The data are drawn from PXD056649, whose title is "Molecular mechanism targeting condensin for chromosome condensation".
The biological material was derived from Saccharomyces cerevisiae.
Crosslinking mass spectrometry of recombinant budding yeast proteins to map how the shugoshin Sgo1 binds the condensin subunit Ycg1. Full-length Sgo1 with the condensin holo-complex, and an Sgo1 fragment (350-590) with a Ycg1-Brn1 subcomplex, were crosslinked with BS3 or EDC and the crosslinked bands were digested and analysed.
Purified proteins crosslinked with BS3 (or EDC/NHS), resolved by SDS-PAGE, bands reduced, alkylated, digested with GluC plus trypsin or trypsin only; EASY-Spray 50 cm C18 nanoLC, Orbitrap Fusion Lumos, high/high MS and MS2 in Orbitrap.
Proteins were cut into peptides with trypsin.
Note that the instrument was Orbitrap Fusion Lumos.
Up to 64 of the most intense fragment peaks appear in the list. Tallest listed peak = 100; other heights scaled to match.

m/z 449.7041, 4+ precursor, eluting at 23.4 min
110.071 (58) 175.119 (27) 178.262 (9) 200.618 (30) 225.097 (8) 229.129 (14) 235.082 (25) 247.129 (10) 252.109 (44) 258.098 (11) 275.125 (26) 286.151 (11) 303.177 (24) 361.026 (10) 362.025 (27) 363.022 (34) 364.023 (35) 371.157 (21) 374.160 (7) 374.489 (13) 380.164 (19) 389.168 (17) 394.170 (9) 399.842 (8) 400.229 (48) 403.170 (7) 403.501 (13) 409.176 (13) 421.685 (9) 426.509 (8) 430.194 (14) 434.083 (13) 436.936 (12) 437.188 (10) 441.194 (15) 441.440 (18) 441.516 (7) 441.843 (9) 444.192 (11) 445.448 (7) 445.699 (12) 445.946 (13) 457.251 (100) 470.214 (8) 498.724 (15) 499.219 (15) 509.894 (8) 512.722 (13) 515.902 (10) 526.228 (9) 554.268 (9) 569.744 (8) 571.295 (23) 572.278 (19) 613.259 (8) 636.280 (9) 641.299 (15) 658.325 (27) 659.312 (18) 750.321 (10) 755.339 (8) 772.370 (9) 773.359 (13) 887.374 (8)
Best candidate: NHHHSHHHNSNGPQR
Assignment confidence: 99%
Other contenders: n/a
Calculated monoisotopic mass: 1794.7908 Da
Mass error: -1.9 ppm
Bonds covered: 13 of 14
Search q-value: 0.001
Protein match: RNA-binding protein SRO9 (SRO9, P25567)
Species: Saccharomyces cerevisiae
Order taken from the database: N1-H2
Assignments:
175.119,y1
303.177,y2
400.229,y3
200.618,y3^2
457.251,y4
229.129,y4^2
571.295,y5
286.151,y5^2
658.325,y6
772.370,y7
252.109,b2
389.168,b3
526.228,b4
613.259,b5
750.321,b6
887.374,b7
444.192,b7^2
512.722,b8^2
569.744,b9^2
380.164,b9^3
409.176,b10^3
554.268,y5-NH3
641.299,y6-NH3
755.339,y7-NH3
235.082,b2-NH3
371.157,b3-H2O
445.448,prec-NH3^4
225.097,int. HS
247.129,int. HH-CO
275.125,int. HH
499.219,int. HHHS
110.071,Imm-H
445.699,prec-NH3^4 13C
445.946,prec-NH3^4 13C2